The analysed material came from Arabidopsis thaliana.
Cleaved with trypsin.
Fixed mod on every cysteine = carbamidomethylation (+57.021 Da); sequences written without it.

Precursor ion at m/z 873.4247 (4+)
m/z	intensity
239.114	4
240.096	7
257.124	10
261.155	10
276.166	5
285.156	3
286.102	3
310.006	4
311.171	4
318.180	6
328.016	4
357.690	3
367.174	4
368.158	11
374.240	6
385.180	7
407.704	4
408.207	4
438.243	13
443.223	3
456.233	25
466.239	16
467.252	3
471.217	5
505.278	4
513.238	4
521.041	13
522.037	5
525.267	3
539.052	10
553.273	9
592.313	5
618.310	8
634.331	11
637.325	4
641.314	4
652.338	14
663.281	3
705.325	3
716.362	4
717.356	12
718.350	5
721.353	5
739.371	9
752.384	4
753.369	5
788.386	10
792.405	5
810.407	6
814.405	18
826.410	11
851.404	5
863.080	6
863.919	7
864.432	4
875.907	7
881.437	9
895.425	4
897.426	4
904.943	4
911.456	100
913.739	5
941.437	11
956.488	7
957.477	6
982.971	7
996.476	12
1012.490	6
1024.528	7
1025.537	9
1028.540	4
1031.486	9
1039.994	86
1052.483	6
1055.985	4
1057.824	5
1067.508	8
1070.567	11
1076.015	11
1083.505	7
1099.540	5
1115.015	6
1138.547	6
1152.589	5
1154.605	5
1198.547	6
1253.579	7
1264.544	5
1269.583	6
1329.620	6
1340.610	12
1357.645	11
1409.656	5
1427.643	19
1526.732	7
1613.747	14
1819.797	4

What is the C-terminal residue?
Lysine (K)

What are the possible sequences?
NLSQQIDHPGPPKGASLHSVSAADAADSFSMLNK - 0.90

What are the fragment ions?
y2 = 261.16, y3 = 374.24, y4 = 505.28, y5 = 592.31, y6 = 739.37, y7 = 826.41, y8 = 941.44, y8²⁺ = 471.22, y9 = 1012.49, y10 = 1083.51, y11 = 1198.55, y12 = 1269.58, y13 = 1340.61, y14 = 1427.64, y15 = 1526.73, y16 = 1613.75, y17²⁺ = 875.91, y21²⁺ = 1039.99, y23²⁺ = 1152.59, b4 = 443.22, b16²⁺ = 814.41, y14-H2O = 1409.66, y14-H2O²⁺ = 705.33, y21-NH3²⁺ = 1031.49, b5-H2O = 553.27